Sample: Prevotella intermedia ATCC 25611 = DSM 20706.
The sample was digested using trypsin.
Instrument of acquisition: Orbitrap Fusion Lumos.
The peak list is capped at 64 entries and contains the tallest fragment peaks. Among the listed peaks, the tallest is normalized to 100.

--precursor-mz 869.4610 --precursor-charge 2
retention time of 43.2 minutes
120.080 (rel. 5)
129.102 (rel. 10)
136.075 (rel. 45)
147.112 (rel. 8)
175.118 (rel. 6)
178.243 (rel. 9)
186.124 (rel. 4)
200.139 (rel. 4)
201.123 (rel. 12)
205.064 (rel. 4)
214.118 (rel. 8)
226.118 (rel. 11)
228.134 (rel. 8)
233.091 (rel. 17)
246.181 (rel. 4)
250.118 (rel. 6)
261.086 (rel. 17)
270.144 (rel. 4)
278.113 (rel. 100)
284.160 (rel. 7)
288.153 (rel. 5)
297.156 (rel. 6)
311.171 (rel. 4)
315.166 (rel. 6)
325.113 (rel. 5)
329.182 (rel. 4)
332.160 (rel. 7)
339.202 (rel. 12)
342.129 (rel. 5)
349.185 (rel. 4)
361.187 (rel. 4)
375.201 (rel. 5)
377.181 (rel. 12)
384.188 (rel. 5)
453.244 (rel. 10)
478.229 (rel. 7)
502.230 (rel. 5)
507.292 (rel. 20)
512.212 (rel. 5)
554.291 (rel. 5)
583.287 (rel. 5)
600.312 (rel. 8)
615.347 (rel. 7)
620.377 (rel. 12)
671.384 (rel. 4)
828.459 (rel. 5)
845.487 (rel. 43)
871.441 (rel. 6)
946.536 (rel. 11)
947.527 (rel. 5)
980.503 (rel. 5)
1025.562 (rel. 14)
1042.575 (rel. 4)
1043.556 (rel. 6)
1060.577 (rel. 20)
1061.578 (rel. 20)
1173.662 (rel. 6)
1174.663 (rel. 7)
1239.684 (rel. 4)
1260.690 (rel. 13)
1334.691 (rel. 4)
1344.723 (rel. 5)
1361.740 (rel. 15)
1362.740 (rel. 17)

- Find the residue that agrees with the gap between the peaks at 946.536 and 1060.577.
  A residue mass of 114.043, that of asparagine (N), matches the observed gap of 114.041.

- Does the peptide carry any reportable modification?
  No, none.

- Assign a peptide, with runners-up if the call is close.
  YNVTSINTPQINFVK
Certainty: secure, 99%

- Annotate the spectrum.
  {"120.080": "Imm-F", "129.102": "y1-18", "136.075": "Imm-Y", "147.112": "y1", "186.124": "internal NV-28", "200.139": "internal IN-28", "201.123": "internal VT", "214.118": "internal NV", "226.118": "internal PQ", "228.134": "internal IN", "246.181": "y2", "250.118": "a2", "261.086": "b2-17", "270.144": "internal VTS-18", "278.113": "b2", "288.153": "internal VTS", "297.156": "internal NVT-18", "311.171": "internal INT-18", "315.166": "internal NVT", "329.182": "internal INT", "339.202": "internal PQI", "349.185": "a3", "361.187": "internal NFV", "375.201": "internal INF", "377.181": "b3", "453.244": "internal PQIN", "478.229": "b4", "507.292": "y4", "600.312": "internal PQINF", "620.377": "y5", "828.459": "y7-17", "845.487": "y7", "946.536": "y8", "1042.575": "y9-18", "1043.556": "y9-17", "1060.577": "y9", "1061.578": "y9 iso1", "1173.662": "y10", "1174.663": "y10 iso1", "1260.690": "y11", "1344.723": "y12-17", "1361.740": "y12", "1362.740": "y12 iso1"}

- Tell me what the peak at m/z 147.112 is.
  Identity of m/z 147.112: y1 - the last residue (K), charge 1+.

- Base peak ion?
  The signal at m/z 278.113 corresponds to b2, namely the first 2 residues (YN), charge 1+.